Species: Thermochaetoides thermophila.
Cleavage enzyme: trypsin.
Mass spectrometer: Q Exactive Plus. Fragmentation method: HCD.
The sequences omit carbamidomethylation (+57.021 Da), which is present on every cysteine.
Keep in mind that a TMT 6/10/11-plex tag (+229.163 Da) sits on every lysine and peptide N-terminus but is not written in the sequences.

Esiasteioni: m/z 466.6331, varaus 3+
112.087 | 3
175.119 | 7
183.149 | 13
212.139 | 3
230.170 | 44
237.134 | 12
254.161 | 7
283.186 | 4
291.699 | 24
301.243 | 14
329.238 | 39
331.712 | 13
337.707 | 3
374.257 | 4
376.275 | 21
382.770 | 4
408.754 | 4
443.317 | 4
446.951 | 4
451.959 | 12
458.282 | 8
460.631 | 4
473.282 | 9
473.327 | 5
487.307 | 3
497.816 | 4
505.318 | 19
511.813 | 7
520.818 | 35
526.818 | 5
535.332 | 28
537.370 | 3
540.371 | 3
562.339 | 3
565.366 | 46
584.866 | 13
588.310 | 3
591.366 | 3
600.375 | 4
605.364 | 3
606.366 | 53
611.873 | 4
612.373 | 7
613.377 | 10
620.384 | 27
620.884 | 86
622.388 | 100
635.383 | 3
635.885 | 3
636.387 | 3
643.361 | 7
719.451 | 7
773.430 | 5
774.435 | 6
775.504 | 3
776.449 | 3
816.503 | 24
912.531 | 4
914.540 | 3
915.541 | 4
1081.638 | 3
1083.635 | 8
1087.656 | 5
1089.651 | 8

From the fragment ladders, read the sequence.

The precursor appears at m/z 466.6331 with charge 3+; its neutral mass is 1396.877 Da.

y series, read from the C-terminus, beginning at water plus a proton (19.018):
y1 376.275: +357.257 = K(+229.16)
y2 505.318: +129.043 = E
y3 606.366: +101.048 = T
y4 719.451: +113.085 = L/I
y5 816.503: +97.052 = P
The whole peptide (MH+) lies 581.38 above the last y ion, matching a gap, left open

Sequence with mass gaps: [581.38 Da]PLTEK. Read L as L or I.

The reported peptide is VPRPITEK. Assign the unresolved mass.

Gap 581.38 -> [+229.1629]-VPR (581.385)
The peptide's calculated mass is 1396.881 Da.

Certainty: 0.99
Peak assignments:
| m/z | ion |
|---|---|
| 376.275 | y1 |
| 505.318 | y2 |
| 606.366 | y3 |
| 719.451 | y4 |
| 816.503 | y5 |
| 408.754 | y5^2 |
| 535.332 | y7^2 |
| 329.238 | b1 |
| 291.699 | b3^2 |
| 511.813 | b7^2 |
| 487.307 | y2-H2O |
| 526.818 | y7-NH3^2 |
| 565.366 | b3-NH3 |
| 283.186 | b3-NH3^2 |
| 331.712 | b4-NH3^2 |
| 775.504 | b5-NH3 |
| 301.243 | a1 |
| 460.631 | parent-H2O^3 |
| 112.087 | immonium R-NH3 |
| 230.170 | cleaved tag |